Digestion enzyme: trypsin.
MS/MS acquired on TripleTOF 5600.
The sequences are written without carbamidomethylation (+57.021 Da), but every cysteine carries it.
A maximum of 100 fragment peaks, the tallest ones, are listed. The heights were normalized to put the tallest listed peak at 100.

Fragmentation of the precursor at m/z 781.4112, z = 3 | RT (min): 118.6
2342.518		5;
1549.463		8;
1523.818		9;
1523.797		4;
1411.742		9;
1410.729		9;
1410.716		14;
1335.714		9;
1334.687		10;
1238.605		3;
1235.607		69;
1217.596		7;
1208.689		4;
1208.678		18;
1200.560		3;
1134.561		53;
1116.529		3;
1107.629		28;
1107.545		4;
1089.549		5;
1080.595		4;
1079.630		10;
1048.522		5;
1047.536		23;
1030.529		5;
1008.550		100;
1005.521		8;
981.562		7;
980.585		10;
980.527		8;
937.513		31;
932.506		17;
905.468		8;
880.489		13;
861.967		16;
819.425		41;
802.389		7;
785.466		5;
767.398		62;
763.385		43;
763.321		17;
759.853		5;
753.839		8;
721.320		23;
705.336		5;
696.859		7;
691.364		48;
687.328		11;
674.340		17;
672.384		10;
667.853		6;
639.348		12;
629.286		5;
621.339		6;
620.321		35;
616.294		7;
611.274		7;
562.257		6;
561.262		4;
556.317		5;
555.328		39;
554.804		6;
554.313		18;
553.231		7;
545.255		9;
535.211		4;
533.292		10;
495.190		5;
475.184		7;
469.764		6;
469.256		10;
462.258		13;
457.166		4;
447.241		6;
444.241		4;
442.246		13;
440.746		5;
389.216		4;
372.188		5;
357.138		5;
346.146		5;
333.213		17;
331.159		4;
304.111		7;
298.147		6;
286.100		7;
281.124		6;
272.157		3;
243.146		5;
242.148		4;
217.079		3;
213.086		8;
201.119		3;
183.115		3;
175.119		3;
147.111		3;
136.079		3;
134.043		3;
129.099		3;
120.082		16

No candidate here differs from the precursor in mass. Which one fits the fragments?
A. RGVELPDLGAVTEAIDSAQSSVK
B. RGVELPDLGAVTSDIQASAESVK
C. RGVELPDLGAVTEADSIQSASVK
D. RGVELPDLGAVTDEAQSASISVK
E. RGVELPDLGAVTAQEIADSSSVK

Pick B, RGVELPDLGAVTSDIQASAESVK.

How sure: near certain
What each peak is: y1 (147.111), PD internal (213.086), IQ internal (242.148), y3 (333.213), b8 2+ (440.746), b4 (442.246), y4-H2O (444.241), y4 (462.258), b9 2+ (469.256), y5 (533.292), b11 2+ (554.313), b5 (555.328), y6 (620.321), b13-H2O 2+ (639.348), y13 2+ (667.853), y7-NH3 (674.340), y7 (691.364), b14-H2O 2+ (696.859), b7 (767.398), y8-NH3 (802.389), y8 (819.425), b17 2+ (861.967), b8 (880.489), b18 2+ (905.468), y9 (932.506), b9 (937.513), b20 2+ (1005.521), b10 (1008.550), y10 (1047.536), a11 (1079.630), b22-H2O 2+ (1089.549), b11 (1107.629), y11 (1134.561), b12 (1208.678), y12-H2O (1217.596), y12 (1235.607), y13 (1334.687), b14 (1410.716), b15 (1523.797)